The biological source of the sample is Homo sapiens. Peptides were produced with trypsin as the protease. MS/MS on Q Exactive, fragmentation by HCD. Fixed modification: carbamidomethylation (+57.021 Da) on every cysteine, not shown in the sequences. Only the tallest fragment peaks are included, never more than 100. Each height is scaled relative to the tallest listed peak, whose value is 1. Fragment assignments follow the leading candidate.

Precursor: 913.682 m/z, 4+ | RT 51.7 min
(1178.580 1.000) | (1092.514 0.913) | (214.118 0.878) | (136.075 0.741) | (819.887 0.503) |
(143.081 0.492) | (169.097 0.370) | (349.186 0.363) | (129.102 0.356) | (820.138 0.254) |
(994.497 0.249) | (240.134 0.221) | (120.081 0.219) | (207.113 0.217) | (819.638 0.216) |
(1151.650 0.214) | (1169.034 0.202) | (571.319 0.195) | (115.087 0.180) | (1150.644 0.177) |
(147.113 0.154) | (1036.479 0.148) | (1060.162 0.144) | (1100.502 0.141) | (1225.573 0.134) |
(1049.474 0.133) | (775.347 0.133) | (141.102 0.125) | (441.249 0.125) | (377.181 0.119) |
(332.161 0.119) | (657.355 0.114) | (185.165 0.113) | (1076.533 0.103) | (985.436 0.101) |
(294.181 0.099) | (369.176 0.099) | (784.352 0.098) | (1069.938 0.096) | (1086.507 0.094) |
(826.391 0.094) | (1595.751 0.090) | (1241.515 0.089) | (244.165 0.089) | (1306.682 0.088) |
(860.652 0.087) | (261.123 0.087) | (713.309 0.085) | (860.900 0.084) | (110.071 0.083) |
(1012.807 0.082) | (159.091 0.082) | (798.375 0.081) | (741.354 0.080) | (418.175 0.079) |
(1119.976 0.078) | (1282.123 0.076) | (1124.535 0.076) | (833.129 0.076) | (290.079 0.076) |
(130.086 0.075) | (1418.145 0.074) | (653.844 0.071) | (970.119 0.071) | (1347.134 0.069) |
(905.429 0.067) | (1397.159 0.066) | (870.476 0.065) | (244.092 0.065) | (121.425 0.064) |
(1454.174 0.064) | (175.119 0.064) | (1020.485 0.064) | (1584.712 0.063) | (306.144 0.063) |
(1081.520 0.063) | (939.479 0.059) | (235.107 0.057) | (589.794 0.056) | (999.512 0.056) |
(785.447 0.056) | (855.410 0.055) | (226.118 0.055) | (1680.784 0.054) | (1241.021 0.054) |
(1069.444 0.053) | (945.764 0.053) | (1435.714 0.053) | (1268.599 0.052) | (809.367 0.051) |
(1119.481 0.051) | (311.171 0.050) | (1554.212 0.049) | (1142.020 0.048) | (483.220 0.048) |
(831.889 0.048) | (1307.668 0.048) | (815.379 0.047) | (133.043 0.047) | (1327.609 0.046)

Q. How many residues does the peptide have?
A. A total of 33 residues.

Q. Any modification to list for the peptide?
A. No modifications to list.

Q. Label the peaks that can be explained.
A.
- 1178.580: y11
- 1092.514: y29(3+)
- 214.118: b3
- 136.075: imm(Y)
- 143.081: b2
- 169.097: internal PA
- 349.186: a4
- 129.102: y1-H2O
- 994.497: y9
- 240.134: internal PAA
- 120.081: imm(F)
- 207.113: internal AY-CO
- 1169.034: y20(2+)
- 115.087: a2
- 147.113: y1
- 1036.479: y27(3+)
- 1060.162: y28(3+)
- 1100.502: y19(2+)
- 1225.573: y21(2+)
- 141.102: internal PA-CO
- 441.249: y3
- 377.181: b4
- 332.161: internal AYP
- 294.181: y2
- 369.176: internal PAAE
- 1595.751: y14
- 1306.682: y12
- 261.123: internal YP
- 110.071: imm(H)
- 1012.807: y26(3+)
- 798.375: y14(2+)
- 741.354: y6
- 418.175: internal CEK
- 1282.123: y22(2+)
- 290.079: internal CE
- 130.086: y1-NH3
- 653.844: y12(2+)
- 1397.159: y24(2+)
- 244.092: internal EN
- 1454.174: y25(2+)
- 1020.485: y18(2+)
- 306.144: internal AAY
- 1081.520: y10
- 235.107: internal AY
- 589.794: y11(2+)
- 1435.714: y13
- 1554.212: y27(2+)
- 483.220: internal PAAEN
- 133.043: imm(C(cam))

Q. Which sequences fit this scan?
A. AAAYPAAENTEILHCTETICEKPSPGVNADFFK
Match confidence: 99%